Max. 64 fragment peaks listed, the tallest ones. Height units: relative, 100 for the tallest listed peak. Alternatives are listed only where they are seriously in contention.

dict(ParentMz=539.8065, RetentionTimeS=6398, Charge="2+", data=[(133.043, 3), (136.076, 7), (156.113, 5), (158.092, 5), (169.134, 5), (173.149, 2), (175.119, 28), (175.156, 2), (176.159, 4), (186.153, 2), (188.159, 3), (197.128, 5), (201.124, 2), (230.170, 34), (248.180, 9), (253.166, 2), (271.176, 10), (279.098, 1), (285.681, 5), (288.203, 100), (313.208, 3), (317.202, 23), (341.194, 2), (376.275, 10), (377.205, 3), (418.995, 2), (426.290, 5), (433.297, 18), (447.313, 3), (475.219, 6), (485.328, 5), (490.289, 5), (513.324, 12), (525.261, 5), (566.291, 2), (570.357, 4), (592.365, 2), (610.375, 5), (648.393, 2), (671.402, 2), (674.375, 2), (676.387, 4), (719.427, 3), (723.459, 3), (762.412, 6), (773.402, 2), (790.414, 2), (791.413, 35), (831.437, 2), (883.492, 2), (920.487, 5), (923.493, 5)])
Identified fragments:
136.076 → imm. Y
158.092 → y1-NH3
169.134 → int(PV-CO)
175.119 → y1
197.128 → int(PV)
230.170 → whole tag
271.176 → y2-NH3
279.098 → int(YD)
288.203 → y2
317.202 → b1
475.219 → int(PVYD)
485.328 → a3
513.324 → b3
566.291 → y4
648.393 → a4
676.387 → b4
762.412 → y6
773.402 → b5-H2O
791.413 → b5
Candidate: (tmt)-SPVYDIR
Confidence: good
Mass error: -3.4 ppm
Intensity explained: 69%
Backbone bonds with an ion: 5 of 6
Protein: RING finger protein unkempt homolog (UNK, Q9C0B0)
Residues: 158-164
Residues the ladder does not order: P2-V3
Apparently also in the isolation window: (tmt)-M(ox)IPSLC(cam)THGK(tmt), 3+, precursor 539.97. Ions: y1 376.275, y2 433.297, b2 490.289, y3 570.357, y4 671.402, b4 674.375, y5 831.437

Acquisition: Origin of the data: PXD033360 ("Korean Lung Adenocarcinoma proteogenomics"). Taxonomy: Homo sapiens. Sample details: material: lung tissue; clinical group: never-smoker lung adenocarcinoma without EGFR or ALK alteration; extract: tryptic peptides, high-pH reversed-phase fraction, global proteome; fraction: 10. Digestion: trypsin. Spectra from Q Exactive, fragmentation method HCD.